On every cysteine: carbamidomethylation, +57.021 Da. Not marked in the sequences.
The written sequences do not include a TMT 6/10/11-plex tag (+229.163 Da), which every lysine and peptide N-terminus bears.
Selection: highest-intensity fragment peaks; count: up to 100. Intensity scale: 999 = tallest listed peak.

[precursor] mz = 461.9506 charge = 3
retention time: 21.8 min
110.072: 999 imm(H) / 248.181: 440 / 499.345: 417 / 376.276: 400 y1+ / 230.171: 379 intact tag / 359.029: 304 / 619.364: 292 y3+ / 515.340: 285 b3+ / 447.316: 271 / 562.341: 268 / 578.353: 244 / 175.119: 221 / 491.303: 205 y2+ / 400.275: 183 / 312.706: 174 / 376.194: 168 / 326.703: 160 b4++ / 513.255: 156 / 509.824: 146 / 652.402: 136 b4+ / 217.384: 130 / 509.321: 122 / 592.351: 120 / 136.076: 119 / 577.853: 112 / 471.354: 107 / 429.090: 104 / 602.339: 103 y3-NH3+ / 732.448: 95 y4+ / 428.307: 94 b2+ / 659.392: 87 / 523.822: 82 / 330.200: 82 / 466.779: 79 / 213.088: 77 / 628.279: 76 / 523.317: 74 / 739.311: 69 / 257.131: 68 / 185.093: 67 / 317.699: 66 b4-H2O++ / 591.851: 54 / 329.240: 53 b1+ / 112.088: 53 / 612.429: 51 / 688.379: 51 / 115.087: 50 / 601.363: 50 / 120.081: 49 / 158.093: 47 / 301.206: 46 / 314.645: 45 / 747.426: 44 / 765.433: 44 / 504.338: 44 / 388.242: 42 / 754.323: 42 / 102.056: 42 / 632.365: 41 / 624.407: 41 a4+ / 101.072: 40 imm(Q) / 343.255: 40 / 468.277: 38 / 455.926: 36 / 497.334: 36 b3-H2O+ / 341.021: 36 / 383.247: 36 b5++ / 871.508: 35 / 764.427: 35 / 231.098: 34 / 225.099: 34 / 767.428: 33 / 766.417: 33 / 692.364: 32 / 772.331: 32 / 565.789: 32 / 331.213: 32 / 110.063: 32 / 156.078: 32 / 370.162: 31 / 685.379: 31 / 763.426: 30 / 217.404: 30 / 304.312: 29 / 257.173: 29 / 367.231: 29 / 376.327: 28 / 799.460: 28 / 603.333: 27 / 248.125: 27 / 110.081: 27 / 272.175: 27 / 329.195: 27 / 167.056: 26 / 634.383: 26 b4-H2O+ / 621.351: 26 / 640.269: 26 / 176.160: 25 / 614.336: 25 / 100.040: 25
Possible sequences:
1) VVSHLQDK	0.99
Molecular formula: C56[13C]8H108N14[15N]2O17 | Calculated mass: 1382.8287 Da | Intensity explained: 35% | Bonds covered: 7 of 7 | Precursor neutral mass: 1382.830 Da | Residues whose order the peaks leave open: none

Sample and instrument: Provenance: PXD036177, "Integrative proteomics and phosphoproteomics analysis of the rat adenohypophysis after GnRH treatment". The origin of the sample is Rattus norvegicus. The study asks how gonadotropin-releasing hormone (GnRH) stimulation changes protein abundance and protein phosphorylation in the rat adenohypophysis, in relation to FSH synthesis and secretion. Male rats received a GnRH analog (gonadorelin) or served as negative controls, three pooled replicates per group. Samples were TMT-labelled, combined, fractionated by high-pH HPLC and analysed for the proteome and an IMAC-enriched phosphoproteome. The digest was prepared with trypsin. Run on Q Exactive HF, fragmented with HCD.